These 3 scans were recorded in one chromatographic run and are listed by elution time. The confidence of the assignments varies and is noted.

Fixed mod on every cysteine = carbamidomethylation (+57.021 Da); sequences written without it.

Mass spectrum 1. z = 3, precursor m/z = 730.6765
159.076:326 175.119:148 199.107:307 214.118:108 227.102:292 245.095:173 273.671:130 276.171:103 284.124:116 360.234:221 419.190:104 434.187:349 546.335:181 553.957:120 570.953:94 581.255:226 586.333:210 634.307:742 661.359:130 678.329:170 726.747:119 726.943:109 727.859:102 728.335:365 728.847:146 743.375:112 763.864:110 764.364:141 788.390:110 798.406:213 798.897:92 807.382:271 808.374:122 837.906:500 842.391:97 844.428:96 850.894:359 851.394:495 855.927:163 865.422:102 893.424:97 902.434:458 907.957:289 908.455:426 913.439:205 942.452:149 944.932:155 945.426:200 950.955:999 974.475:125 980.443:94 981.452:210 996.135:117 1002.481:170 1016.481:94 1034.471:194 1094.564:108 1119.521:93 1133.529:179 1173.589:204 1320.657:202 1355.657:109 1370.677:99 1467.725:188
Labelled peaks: -
Sequences that fit: no confident match

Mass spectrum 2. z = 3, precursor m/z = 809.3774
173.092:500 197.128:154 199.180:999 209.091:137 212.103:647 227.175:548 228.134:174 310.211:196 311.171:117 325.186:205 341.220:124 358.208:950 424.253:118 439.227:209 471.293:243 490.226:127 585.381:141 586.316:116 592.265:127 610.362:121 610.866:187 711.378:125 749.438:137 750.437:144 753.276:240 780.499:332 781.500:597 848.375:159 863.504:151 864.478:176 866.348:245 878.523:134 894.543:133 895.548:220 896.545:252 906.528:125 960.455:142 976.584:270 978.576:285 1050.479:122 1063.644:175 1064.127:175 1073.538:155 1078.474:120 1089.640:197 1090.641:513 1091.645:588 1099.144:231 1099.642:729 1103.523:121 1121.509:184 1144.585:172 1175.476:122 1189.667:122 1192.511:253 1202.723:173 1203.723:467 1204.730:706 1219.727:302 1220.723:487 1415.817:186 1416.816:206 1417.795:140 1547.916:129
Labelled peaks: -
Sequences that fit: unidentified

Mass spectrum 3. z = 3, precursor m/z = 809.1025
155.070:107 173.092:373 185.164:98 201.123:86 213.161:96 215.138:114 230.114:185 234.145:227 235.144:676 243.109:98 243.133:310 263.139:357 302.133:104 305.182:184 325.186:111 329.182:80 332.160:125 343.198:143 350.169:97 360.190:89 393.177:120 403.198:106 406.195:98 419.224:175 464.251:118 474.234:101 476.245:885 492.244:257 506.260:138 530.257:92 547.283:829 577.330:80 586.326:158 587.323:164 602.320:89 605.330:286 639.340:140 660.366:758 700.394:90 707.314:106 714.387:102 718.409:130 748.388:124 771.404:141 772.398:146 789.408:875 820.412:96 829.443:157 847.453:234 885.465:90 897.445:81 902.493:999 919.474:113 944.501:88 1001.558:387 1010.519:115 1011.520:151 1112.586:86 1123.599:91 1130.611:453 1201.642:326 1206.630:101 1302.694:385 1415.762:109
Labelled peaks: -
Sequences that fit: not identified

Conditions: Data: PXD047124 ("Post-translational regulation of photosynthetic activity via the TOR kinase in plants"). The sample was sourced from Nicotiana benthamiana. Sample details: material: leaf; treatment: vehicle (DMSO). Proteolysis was carried out with trypsin. Data were collected with HCD fragmentation on Q Exactive.